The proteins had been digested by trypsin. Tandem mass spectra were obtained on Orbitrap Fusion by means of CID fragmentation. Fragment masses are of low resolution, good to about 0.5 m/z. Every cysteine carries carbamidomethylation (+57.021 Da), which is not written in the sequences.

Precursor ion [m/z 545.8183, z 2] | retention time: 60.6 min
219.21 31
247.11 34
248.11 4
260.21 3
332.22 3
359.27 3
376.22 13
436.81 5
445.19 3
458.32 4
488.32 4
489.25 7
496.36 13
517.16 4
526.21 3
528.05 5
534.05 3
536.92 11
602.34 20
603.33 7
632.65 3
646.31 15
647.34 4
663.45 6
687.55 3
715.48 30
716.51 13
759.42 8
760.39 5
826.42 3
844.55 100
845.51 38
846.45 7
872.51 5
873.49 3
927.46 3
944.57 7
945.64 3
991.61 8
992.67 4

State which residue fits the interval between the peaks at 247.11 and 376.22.
Observed 129.11, residue mass 129.04, matched to glutamate (E).

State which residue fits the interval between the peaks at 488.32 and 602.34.
The match is asparagine (N): gap 114.02, residue mass 114.04.

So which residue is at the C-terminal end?
K, that is, lysine.

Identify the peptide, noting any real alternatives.
VFELNEVIK
Estimated confidence: near certain

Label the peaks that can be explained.
mz,ion
260.21,y2
359.27,y3
488.32,y4
602.34,y5
715.48,y6
844.55,y7
991.61,y8
496.36,y8 2+
247.11,b2
376.22,b3
489.25,b4
603.33,b5
944.57,b8
826.42,y7-H2O
927.46,b8-NH3
219.21,a2
536.92,precursor-H2O 2+
716.51,y6 M+1
845.51,y7 M+1
945.64,b8 M+1
992.67,y8 M+1

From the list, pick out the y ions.
y2, y3, y4, y5, y6, y7 and y8.

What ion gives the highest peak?
The ion y7 accounts for m/z 844.55: the last 7 residues (ELNEVIK), charge 1+.

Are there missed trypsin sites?
No site was missed.